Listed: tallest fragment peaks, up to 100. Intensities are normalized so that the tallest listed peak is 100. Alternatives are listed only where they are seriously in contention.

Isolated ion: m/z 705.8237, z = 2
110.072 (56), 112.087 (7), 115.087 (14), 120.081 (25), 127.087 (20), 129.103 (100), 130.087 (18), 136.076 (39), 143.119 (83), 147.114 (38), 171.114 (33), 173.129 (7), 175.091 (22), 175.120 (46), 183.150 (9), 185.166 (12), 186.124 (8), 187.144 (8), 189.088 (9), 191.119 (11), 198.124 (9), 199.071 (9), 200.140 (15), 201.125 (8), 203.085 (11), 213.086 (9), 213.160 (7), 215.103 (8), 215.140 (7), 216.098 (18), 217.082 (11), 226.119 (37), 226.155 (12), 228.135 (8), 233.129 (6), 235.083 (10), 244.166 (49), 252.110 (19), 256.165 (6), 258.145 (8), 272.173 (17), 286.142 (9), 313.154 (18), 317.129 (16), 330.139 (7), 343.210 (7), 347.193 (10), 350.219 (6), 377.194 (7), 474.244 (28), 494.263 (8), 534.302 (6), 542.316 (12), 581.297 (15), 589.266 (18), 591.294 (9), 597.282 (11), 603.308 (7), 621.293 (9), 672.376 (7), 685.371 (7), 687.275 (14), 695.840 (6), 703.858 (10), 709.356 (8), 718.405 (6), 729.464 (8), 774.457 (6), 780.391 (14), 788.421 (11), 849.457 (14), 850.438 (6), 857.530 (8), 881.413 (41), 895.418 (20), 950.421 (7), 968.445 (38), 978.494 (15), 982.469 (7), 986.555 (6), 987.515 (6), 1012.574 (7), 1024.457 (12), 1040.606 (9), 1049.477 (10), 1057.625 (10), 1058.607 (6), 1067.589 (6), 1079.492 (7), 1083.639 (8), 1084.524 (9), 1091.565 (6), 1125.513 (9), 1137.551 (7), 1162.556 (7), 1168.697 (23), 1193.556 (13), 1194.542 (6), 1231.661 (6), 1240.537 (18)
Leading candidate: AVDTEDAQSFAEK
Confidence in the match: almost certain
Competing matches: -
Chemical formula: C59H91N15O25; Calculated mass: 1409.6311 Da; Precursor error: +1.3 ppm; Intensity explained: 29%; Bonds covered: 10 of 12; Residues whose order the peaks leave open: A1-V2, A11-E12
Matched peaks: {"120.081": "immonium F", "129.103": "y1-H2O", "130.087": "y1-NH3", "143.119": "a2", "147.114": "y1", "171.114": "b2", "258.145": "a3", "286.142": "b3", "347.193": "y3", "494.263": "y4", "581.297": "y5", "709.356": "y6", "780.391": "y7", "895.418": "y8", "1024.457": "y9", "1125.513": "y10", "1240.537": "y11"}

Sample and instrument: Digestion protease: trypsin. Which fragmentation method? HCD.